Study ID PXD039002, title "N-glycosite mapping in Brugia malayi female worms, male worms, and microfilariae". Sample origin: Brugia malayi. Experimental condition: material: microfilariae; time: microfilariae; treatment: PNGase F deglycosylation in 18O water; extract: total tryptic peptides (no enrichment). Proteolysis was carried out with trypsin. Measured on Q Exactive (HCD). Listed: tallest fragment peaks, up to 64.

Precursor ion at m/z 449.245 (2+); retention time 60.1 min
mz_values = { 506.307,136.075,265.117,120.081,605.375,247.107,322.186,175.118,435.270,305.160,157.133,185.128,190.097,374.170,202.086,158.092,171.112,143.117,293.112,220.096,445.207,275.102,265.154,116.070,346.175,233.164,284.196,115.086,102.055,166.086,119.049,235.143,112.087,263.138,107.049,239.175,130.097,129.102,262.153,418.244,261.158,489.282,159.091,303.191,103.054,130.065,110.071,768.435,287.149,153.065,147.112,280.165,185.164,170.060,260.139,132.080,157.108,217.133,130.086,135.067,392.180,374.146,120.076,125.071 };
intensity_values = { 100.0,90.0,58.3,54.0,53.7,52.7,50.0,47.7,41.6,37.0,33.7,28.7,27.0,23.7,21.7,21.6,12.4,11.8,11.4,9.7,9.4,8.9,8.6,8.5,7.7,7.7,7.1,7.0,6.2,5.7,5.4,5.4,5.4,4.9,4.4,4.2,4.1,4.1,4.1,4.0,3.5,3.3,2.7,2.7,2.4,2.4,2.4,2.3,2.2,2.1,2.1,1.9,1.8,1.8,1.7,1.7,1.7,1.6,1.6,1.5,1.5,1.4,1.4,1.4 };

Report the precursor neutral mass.
The neutral mass is 896.475 Da, from (m/z − 1.00728) × 2.

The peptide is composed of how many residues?
A total of 7 residues.

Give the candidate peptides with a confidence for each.
EYVAIFR (99%)

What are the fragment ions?
y4 506.307, imm(Y) 136.075, a2 265.117, imm(F) 120.081, y5 605.375, y2 322.186, y1 175.118, y3 435.270, y2-NH3 305.160, internal AI-CO 157.133, internal AI 185.128, b3-H2O 374.170, y1-NH3 158.092, internal VA 171.112, internal VA-CO 143.117, b2 293.112, b4-H2O 445.207, b2-H2O 275.102, internal IF-CO 233.164, internal VAI 284.196, a1 102.055, internal YV-CO 235.143, imm(R-NH3) 112.087, internal YV 263.138, y3-NH3 418.244, internal IF 261.158, y4-NH3 489.282, y5²⁺ 303.191, y6 768.435, y1-H2O 157.108, b3 392.180

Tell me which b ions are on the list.
b2 and b3.

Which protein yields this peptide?
Putative H/ACA ribonucleoprotein complex subunit 4 (Bm8359, A0A1P6CDC2), residues 140 to 146.

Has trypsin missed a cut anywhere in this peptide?
No missed sites.

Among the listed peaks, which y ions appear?
y1, y2, y3, y4, y5 and y6.